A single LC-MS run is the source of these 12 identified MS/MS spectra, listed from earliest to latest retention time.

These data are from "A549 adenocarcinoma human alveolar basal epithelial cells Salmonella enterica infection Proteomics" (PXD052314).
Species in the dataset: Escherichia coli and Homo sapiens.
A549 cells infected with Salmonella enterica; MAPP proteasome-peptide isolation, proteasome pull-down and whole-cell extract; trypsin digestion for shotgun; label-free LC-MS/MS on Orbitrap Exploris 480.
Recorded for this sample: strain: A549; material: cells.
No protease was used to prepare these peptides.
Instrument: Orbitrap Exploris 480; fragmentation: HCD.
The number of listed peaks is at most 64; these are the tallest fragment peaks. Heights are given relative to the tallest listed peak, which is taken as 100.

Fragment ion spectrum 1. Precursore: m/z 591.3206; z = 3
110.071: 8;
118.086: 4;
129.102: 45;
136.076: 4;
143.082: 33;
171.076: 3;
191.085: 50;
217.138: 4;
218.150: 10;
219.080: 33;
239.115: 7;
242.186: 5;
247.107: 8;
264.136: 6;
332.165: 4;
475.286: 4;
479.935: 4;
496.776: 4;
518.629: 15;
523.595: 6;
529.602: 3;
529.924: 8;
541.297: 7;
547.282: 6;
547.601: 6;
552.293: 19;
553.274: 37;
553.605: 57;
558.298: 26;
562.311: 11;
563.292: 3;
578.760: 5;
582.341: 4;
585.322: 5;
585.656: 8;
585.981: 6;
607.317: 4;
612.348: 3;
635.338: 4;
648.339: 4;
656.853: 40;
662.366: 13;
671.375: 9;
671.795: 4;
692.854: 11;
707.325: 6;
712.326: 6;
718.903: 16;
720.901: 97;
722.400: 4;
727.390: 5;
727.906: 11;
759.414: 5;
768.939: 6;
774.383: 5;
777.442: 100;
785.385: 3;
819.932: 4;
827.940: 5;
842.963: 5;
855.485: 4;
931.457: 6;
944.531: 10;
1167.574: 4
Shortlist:
* SMIKKPRPTRAEGSDV (confidence 90%)
Matched intensity: 46%
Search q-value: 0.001
Species: Homo sapiens
Fragment ions: [(777.442, "y14^2+"), (720.901, "y13^2+"), (191.085, "a2"), (656.853, "y12^2+"), (219.080, "b2"), (518.629, "y14^3+"), (562.311, "y15^3+"), (585.656, "parent-H2O^3+ isotope"), (931.457, "y9"), (842.963, "y15^2+"), (827.940, "b15^2+"), (242.186, "IK internal"), (585.322, "parent-H2O^3+"), (1167.574, "y11-NH3"), (118.086, "y1"), (332.165, "b3"), (648.339, "y12-NH3^2+")]

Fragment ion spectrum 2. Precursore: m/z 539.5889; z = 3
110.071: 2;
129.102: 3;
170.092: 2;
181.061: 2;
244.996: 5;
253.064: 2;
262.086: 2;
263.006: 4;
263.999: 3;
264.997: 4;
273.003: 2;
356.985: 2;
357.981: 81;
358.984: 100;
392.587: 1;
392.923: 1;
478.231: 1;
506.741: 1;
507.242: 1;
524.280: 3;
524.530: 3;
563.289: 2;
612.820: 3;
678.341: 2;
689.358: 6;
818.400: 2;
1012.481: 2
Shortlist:
* NM[Oxidation]MVLGHEPRQTTS (confidence 90%)
Matched intensity: 10%
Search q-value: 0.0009
Species: Homo sapiens
Fragment ions: [(689.358, "y6"), (612.820, "y11^2+"), (110.071, "imm(H)"), (678.341, "y12^2+"), (563.289, "y10^2+"), (262.086, "b2"), (818.400, "y7"), (1012.481, "y9"), (507.242, "y9^2+ isotope"), (478.231, "y8^2+"), (506.741, "y9^2+")]

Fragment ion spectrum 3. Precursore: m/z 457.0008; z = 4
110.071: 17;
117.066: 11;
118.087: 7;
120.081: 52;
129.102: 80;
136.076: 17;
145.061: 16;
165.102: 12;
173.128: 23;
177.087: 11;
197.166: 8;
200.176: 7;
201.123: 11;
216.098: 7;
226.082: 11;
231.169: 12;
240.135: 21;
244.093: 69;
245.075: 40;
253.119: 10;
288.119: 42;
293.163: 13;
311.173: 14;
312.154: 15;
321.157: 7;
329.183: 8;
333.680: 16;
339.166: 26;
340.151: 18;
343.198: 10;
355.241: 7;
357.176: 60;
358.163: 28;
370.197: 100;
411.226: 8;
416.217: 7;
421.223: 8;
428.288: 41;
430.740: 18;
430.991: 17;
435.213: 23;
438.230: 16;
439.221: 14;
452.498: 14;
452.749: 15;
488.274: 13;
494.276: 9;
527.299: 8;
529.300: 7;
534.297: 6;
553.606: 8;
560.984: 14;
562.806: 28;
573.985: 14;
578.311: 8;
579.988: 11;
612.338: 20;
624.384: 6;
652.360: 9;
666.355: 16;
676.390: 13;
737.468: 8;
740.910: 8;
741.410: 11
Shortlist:
* SGTVEKVGSSVKHLKPGD (confidence 99%)
Matched intensity: 24%
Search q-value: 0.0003
Species: Homo sapiens
Fragment ions: [(288.119, "y3"), (562.806, "y11^2+"), (612.338, "y12^2+"), (110.071, "imm(H)"), (333.680, "y6^2+"), (145.061, "b2"), (666.355, "y6"), (452.749, "parent-NH3^4+"), (452.498, "parent-H2O^4+"), (560.984, "y16^3+"), (676.390, "y13^2+"), (741.410, "y14^2+ isotope"), (117.066, "a2"), (579.988, "y17^3+"), (494.276, "y14^3+"), (527.299, "y15^3+"), (740.910, "y14^2+"), (529.300, "y5"), (416.217, "y4"), (534.297, "y10^2+")]

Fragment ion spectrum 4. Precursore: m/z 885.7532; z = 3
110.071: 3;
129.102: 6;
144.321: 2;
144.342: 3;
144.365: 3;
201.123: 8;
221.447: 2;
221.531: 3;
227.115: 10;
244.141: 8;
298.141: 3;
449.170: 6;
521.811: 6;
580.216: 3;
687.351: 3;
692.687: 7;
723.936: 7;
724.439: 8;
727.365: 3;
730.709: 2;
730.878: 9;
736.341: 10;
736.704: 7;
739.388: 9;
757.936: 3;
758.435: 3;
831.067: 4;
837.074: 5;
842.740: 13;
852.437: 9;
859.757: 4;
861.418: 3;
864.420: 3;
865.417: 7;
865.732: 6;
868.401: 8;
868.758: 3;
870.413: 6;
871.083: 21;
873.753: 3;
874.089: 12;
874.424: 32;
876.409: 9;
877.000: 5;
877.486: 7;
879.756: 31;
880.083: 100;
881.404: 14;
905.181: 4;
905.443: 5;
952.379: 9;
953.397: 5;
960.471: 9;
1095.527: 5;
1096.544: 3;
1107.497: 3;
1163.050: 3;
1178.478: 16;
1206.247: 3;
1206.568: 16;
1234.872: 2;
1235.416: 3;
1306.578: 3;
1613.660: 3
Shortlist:
* SRSLGKVGTRCCTKPESERMPCTE (confidence 90%)
Matched intensity: 49%
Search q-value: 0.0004
Species: Bos taurus
Fragment ions: [(880.083, "parent-NH3^3+"), (879.756, "parent-H2O^3+"), (1206.568, "y22^2+"), (1178.478, "y10"), (227.115, "b2-NH3"), (852.437, "b16^2+"), (739.388, "b14^2+"), (952.379, "y8"), (960.471, "b18^2+"), (730.878, "b14-NH3^2+"), (201.123, "SL internal"), (244.141, "b2"), (449.170, "y4"), (521.811, "b10^2+"), (1095.527, "b20-NH3^2+"), (1306.578, "y11"), (1163.050, "y21^2+"), (1613.660, "y14"), (580.216, "y5")]

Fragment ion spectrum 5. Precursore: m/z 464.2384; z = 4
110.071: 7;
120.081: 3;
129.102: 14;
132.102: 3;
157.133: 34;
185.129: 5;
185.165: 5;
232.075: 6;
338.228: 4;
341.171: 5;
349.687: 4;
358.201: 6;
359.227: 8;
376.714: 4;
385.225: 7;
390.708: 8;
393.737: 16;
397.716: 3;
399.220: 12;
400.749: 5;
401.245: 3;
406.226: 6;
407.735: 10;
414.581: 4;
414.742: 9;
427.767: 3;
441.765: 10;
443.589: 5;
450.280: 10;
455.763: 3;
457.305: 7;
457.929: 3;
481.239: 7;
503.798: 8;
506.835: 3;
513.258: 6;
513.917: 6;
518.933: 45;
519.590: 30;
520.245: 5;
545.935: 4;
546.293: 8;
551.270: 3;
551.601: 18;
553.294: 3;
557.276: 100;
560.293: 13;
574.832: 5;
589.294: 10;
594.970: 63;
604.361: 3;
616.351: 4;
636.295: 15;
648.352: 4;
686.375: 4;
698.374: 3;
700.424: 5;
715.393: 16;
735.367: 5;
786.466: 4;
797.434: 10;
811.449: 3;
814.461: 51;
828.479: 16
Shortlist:
* ALDNRAARNHVNRMCL (confidence 90%)
Matched intensity: 40%
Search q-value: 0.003
Species: Homo sapiens
Fragment ions: [(557.276, "y14^3+"), (594.970, "y15^3+"), (518.933, "y13^3+"), (157.133, "a2"), (636.295, "y5"), (560.293, "b10^2+"), (110.071, "imm(H)"), (735.367, "y6"), (185.129, "b2"), (132.102, "y1")]

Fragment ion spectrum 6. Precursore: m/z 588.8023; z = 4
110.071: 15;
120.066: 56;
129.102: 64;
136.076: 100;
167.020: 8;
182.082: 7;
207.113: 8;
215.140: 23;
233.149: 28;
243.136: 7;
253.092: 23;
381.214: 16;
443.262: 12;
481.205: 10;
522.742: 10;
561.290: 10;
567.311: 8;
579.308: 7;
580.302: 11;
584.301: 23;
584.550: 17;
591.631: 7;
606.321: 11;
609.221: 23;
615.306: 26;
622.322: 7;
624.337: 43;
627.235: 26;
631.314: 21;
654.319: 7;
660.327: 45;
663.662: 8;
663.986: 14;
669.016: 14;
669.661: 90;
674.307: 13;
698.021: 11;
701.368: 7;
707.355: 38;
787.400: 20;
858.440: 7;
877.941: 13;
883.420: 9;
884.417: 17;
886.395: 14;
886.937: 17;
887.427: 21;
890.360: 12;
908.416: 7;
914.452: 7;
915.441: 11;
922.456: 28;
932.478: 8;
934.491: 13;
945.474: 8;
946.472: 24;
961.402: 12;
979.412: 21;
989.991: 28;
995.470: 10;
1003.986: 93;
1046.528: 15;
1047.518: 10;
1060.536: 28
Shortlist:
* DHGARHPDMKKRVEDAYILT (confidence 90%)
Matched intensity: 48%
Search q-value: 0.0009
Species: Homo sapiens
Fragment ions: [(136.076, "imm(Y)"), (1003.986, "b17^2+"), (669.661, "b17^3+"), (120.066, "y1"), (707.355, "b18^3+"), (922.456, "b16^2+"), (1060.536, "b18^2+"), (233.149, "y2"), (615.306, "b16^3+"), (584.301, "parent-H2O^4+"), (215.140, "y2-H2O"), (253.092, "b2"), (584.550, "parent-NH3^4+"), (886.937, "b15^2+"), (110.071, "imm(H)"), (886.395, "b8"), (995.470, "b17-NH3^2+"), (591.631, "b15^3+")]
Likely interfering peptide: EGDHSTPPSAYGSVKAY [z=3] - y1 182.082, y3 381.214, y5 567.311, y6 624.337, b6 627.235, y7 787.400, y8 858.440, y9 945.474, b10 979.412

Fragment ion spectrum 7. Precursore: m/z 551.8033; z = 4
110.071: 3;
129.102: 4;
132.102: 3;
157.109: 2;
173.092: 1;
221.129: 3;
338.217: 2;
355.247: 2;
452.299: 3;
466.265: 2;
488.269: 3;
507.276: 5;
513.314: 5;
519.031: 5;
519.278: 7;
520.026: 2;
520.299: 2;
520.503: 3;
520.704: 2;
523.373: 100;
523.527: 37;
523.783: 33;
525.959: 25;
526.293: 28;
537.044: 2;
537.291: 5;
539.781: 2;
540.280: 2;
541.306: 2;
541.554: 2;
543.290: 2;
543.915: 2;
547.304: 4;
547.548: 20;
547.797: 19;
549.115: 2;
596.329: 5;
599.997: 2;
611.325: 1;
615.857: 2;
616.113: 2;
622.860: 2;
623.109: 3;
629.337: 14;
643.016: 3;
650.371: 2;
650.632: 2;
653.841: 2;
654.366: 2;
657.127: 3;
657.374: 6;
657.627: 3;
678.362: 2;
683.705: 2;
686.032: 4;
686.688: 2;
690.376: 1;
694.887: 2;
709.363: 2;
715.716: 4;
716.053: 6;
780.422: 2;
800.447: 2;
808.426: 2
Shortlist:
* RTNKEIRDINRVYREEL (confidence 99%)
Matched intensity: 33%
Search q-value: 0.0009
Species: Homo sapiens
Fragment ions: [(526.293, "y12^3+ isotope"), (525.959, "y12^3+"), (547.548, "parent-NH3^4+"), (547.797, "parent-NH3^4+ isotope"), (629.337, "b5"), (596.329, "y9^2+"), (507.276, "b8^2+"), (547.304, "parent-H2O^4+"), (488.269, "y11^3+"), (132.102, "y1"), (808.426, "y6"), (709.363, "y5"), (466.265, "b11^3+"), (653.841, "y10^2+"), (540.280, "y8^2+ isotope"), (539.781, "y8^2+"), (690.376, "b11-NH3^2+"), (611.325, "b5-H2O")]

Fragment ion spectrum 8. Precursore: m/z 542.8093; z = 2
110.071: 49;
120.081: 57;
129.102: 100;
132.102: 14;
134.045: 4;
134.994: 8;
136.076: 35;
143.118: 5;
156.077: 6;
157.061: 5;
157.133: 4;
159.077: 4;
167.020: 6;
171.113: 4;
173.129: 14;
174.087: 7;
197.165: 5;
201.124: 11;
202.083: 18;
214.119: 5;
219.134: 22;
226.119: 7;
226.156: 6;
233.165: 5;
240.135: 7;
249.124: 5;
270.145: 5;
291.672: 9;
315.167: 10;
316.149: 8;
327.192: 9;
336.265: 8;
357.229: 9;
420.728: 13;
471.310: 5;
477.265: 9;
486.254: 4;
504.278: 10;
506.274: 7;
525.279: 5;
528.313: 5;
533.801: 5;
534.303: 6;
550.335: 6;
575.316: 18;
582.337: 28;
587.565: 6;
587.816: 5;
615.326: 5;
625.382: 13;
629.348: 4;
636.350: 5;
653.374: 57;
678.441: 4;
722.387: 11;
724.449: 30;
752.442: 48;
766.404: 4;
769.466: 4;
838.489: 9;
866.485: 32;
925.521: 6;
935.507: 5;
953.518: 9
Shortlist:
* RLSPQAVNSI (confidence 99%)
Matched intensity: 42%
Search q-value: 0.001
Species: Homo sapiens
Fragment ions: [(653.374, "b6"), (752.442, "b7"), (866.485, "b8"), (724.449, "a7"), (582.337, "b5"), (219.134, "y2"), (132.102, "y1"), (625.382, "a6"), (201.124, "y2-H2O"), (315.167, "y3-H2O"), (291.672, "b5^2+"), (953.518, "b9"), (838.489, "a8"), (327.192, "b6^2+"), (477.265, "b9^2+"), (357.229, "b3"), (316.149, "y3-NH3"), (534.303, "parent-H2O^2+ isotope"), (925.521, "a9"), (636.350, "b6-NH3"), (935.507, "b9-H2O"), (533.801, "parent-H2O^2+"), (486.254, "y5-NH3")]

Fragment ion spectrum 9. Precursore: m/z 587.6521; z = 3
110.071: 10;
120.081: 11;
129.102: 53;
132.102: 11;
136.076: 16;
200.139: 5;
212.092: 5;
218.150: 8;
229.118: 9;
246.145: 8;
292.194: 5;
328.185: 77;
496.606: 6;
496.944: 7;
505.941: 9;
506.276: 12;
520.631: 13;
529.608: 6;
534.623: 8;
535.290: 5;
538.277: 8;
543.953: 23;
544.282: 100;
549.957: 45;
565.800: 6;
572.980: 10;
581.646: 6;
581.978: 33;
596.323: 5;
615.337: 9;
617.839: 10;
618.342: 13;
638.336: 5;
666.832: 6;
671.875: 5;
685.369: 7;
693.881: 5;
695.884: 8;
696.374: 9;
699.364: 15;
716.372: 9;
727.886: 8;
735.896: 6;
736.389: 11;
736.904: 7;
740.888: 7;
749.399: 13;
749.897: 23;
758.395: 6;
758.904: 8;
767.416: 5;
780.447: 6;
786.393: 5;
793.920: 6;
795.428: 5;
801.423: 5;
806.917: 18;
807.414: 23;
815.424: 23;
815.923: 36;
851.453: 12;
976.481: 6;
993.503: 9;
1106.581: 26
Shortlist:
* RRNLDIERPTYTNL (confidence 90%)
Matched intensity: 43%
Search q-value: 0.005
Fragment ions: [(328.185, "b5^2+"), (815.923, "b13^2+ isotope"), (581.978, "parent-NH3^3+"), (1106.581, "y9"), (749.897, "b12-NH3^2+"), (807.414, "b13-NH3^2+ isotope"), (815.424, "b13^2+"), (806.917, "b13-NH3^2+"), (136.076, "imm(Y)"), (699.364, "b11-NH3^2+"), (618.342, "b10-NH3^2+ isotope"), (749.399, "b12-H2O^2+"), (132.102, "y1"), (617.839, "b10-NH3^2+"), (229.118, "y2-NH3"), (993.503, "y8"), (246.145, "y2"), (581.646, "parent-H2O^3+"), (976.481, "y8-NH3"), (793.920, "y13-H2O^2+"), (638.336, "b5-NH3")]

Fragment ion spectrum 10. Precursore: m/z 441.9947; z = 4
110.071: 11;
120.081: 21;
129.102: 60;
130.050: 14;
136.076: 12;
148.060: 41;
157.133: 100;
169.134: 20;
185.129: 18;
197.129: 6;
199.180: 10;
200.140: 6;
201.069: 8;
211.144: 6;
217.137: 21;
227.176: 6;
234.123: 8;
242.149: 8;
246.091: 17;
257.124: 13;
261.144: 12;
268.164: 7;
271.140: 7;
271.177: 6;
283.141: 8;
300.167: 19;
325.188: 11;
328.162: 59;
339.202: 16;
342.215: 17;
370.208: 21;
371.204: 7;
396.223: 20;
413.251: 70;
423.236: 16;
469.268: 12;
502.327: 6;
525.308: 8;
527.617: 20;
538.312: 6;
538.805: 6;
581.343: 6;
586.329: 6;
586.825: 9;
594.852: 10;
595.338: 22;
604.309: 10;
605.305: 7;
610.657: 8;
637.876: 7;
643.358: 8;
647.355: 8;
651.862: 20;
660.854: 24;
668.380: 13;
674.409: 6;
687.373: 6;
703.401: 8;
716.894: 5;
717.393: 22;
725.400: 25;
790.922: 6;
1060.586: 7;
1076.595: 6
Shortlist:
* AIMNFKKEETAKLIE (confidence 99%)
Matched intensity: 30%
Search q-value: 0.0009
Species: Homo sapiens
Fragment ions: [(157.133, "a2"), (148.060, "y1"), (725.400, "y12^2+"), (120.081, "imm(F)"), (527.617, "y13^3+"), (185.129, "b2"), (130.050, "y1-H2O"), (668.380, "y11^2+"), (261.144, "y2"), (1060.586, "y9"), (674.409, "y6"), (790.922, "y13^2+"), (586.329, "y10-NH3^2+"), (502.327, "y4"), (716.894, "y12-NH3^2+")]

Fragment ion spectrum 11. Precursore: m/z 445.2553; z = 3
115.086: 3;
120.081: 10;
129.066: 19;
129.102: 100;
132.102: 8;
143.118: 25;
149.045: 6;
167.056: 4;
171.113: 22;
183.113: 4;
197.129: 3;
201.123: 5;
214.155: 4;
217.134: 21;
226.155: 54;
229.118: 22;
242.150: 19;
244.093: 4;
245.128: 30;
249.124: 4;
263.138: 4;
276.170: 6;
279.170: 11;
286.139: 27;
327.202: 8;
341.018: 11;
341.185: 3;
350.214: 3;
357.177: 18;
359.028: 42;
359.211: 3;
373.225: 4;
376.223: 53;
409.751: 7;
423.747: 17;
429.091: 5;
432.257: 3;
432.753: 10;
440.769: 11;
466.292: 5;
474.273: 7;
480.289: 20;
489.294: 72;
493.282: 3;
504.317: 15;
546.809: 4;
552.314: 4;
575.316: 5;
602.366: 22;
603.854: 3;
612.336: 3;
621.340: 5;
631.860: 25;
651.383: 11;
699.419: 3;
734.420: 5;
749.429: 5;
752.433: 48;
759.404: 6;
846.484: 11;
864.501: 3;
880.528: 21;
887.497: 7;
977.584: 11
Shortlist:
* AGLDPKTFKPFI (confidence 99%)
Matched intensity: 70%
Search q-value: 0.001
Species: Homo sapiens
Fragment ions: [(489.294, "y8^2+"), (226.155, "PK internal"), (376.223, "y3"), (752.433, "y6"), (245.128, "PF internal"), (286.139, "GLD internal"), (143.118, "GL-CO internal"), (631.860, "y11^2+"), (171.113, "GL internal"), (229.118, "LD internal"), (602.366, "PKTFK internal"), (880.528, "y7"), (217.134, "PF-CO internal"), (480.289, "y8-H2O^2+"), (242.150, "b3"), (129.066, "b2"), (357.177, "b4"), (504.317, "y4"), (440.769, "y7^2+"), (279.170, "y2"), (977.584, "y8"), (651.383, "y5"), (120.081, "imm(F)"), (132.102, "y1"), (327.202, "PKT internal"), (474.273, "PKTF internal"), (276.170, "FK internal"), (201.123, "LD-CO internal"), (734.420, "y6-H2O"), (373.225, "FKP internal"), (249.124, "TF internal"), (214.155, "a3"), (546.809, "y9^2+"), (341.185, "DPK internal"), (699.419, "PKTFKP internal"), (432.257, "y7-NH3^2+")]

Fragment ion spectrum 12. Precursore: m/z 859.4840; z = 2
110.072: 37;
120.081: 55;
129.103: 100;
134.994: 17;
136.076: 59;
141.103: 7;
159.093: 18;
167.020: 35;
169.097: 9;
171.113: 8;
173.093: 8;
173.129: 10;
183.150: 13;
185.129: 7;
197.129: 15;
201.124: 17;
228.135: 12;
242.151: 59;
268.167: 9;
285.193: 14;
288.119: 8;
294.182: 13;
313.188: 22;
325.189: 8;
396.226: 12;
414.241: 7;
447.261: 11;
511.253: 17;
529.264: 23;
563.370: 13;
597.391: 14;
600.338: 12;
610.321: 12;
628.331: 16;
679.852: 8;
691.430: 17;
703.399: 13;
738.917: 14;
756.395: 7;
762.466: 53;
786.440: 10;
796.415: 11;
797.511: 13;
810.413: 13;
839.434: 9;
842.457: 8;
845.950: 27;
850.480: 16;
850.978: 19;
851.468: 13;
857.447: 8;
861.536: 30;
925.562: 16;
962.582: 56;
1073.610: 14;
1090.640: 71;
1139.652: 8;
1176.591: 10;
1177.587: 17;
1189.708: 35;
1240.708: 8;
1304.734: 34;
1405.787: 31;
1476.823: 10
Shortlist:
* AGLATDVQTVAQRLKF (confidence 99%)
Matched intensity: 60%
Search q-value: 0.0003
Species: Homo sapiens
Fragment ions: [(1090.640, "y9"), (242.151, "b3"), (962.582, "y8"), (120.081, "imm(F)"), (762.466, "y6"), (1189.708, "y10"), (1304.734, "y11"), (1405.787, "y12"), (861.536, "y7"), (529.264, "b6"), (313.188, "b4"), (850.978, "parent-NH3^2+"), (691.430, "y5"), (511.253, "b6-H2O"), (201.124, "TV internal"), (628.331, "b7"), (850.480, "parent-H2O^2+"), (285.193, "a4"), (738.917, "y13^2+"), (1073.610, "y9-NH3"), (703.399, "y12^2+"), (563.370, "y4"), (294.182, "y2"), (610.321, "b7-H2O"), (600.338, "a7"), (228.135, "VQ internal"), (396.226, "b5-H2O"), (173.129, "TV-CO internal"), (1476.823, "y13"), (839.434, "b9-H2O"), (173.093, "AT internal"), (171.113, "GL internal"), (857.447, "b9"), (288.119, "ATD internal"), (185.129, "LA internal"), (414.241, "b5"), (756.395, "b8")]